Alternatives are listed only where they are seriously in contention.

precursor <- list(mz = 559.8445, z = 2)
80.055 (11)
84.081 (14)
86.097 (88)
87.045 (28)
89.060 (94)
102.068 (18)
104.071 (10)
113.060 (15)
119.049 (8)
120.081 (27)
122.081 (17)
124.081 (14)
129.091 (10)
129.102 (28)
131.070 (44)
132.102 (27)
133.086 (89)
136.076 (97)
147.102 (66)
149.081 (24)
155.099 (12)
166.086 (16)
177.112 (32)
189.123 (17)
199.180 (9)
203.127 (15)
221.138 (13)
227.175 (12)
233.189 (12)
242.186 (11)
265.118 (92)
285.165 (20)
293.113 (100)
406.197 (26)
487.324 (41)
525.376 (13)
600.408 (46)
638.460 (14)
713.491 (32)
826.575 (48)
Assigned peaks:
* 132.102 = y1+ +L
* 189.123 = y2+ +G
* 487.324 = y5+ +KGL
* 600.408 = y6+ +I
* 713.491 = y7+ +L
* 826.575 = y8+ +L
* 293.113 = b2+ +YE
* 406.197 = b3+ +L
* 265.118 = a2+
* 199.180 = int(LL-CO)
* 227.175 = int(LL)
* 242.186 = int(IK)
* 84.081 = imm. K-NH3
* 86.097 = imm. L/I
* 136.076 = imm. Y
Candidate: YELLIKGLGL
Match probability: 99%
Other candidates: n/a
PTMs: none
Molecular formula: C54H91N11O14
Theoretical neutral mass: 1117.6747 Da
Mass error: -0.2 ppm
Backbone bonds with an ion: 6 of 9
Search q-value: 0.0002
Protein match: Alpha-methylacyl-CoA racemase (AMACR, Q9UHK6)
Protein's organism: Homo sapiens
Residues whose order the peaks leave open: Y1-E2, K6-L8

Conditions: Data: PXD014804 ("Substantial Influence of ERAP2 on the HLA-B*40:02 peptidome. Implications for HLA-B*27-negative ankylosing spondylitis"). organism=Homo sapiens. Conditions of this sample: strain: HMy2.C1R transfected with HLA-B*40:02; material: B lymphoblastoid cells; extract: HLA class I-bound peptides (W6/32 immunoaffinity, acid elution). Digestion: none; peptides measured without protease treatment. Precursors were fragmented using HCD; instrument: Q Exactive.